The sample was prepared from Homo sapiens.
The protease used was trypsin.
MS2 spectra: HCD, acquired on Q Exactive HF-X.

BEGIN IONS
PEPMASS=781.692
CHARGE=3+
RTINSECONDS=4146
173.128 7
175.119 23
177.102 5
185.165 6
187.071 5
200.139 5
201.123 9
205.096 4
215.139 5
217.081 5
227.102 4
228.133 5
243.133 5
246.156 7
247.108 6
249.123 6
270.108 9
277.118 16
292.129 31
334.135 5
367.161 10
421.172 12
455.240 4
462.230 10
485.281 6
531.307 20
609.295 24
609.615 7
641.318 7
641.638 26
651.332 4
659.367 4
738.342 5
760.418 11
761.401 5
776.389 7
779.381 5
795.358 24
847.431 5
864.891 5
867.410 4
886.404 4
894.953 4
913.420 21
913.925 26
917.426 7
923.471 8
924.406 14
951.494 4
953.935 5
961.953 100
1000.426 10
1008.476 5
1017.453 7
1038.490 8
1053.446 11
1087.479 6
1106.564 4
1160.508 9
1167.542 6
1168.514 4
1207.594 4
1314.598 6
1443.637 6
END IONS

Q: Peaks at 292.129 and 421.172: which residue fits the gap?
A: Taking the difference yields 129.043, in agreement with glutamate (E), residue mass 129.043.

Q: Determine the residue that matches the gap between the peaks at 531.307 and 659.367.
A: The distance between the peaks is 128.060, which fits the residue mass of glutamine (Q), 128.059.

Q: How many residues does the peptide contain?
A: It has 20 residues.

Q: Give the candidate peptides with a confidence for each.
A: SGFEPPGDIEFEDYTQPMKR (prob. 0.99)

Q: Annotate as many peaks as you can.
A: [(175.12, "y1"), (531.31, "y4"), (659.37, "y5"), (760.42, "y6"), (923.47, "y7"), (1038.49, "y8"), (1167.54, "y9"), (1314.60, "y10"), (1443.64, "y11"), (864.89, "y14^2+"), (913.42, "y15^2+"), (961.95, "y16^2+"), (292.13, "b3"), (421.17, "b4"), (1017.45, "y17-18^2+"), (177.10, "internal GF-28"), (205.10, "internal GF"), (215.14, "internal IE-28"), (227.10, "internal EP"), (243.13, "internal IE"), (249.12, "internal FE-28"), (270.11, "internal PGD"), (277.12, "internal FE"), (367.16, "internal PPGD"), (913.93, "y15^2+ 13C")]

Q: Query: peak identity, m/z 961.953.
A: Peak at m/z 961.953, assigned y16^2+: the last 16 residues (PPGDIEFEDYTQPMKR), charge 2+.

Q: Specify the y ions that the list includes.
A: y1, y4, y5, y6, y7, y8, y9, y10, y11, y14, y15 and y16.